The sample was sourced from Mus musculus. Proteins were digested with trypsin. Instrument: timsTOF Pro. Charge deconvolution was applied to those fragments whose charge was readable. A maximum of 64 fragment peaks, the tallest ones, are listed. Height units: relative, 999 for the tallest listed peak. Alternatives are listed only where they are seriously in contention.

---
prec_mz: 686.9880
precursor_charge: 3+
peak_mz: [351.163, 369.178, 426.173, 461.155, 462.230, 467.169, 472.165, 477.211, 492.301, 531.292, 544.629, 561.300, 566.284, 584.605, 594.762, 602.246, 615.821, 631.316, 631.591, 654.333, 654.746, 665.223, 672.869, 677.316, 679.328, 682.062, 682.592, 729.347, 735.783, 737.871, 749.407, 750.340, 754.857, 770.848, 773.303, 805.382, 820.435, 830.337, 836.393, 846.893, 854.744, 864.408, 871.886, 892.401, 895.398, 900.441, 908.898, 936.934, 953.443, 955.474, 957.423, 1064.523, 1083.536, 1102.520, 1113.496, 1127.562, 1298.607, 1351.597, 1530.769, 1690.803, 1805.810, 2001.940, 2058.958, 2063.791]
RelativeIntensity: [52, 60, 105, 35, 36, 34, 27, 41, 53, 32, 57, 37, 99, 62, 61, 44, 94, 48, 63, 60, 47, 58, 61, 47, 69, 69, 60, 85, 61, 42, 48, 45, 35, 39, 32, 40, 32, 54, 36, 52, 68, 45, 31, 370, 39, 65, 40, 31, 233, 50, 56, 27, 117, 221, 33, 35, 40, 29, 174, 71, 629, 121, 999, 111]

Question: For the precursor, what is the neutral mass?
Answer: 2057.942 Da [(m/z − 1.00728) × 3].

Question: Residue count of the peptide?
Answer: It has 19 residues.

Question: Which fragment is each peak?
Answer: 561.300 = y5; 805.382 = y7; 892.401 = y8; 615.821 = y11++; 1530.769 = y14; 1690.803 = y15; 1805.810 = y16; 2001.940 = y18; 369.178 = b4; 957.423 = b9; 351.163 = b4-H2O; 2058.958 = parent

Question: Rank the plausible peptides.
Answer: GPVDC(+57.02)GWGKPISEN(+0.98)LDSAR
Reliability: 95%
Alternative assignments: nothing close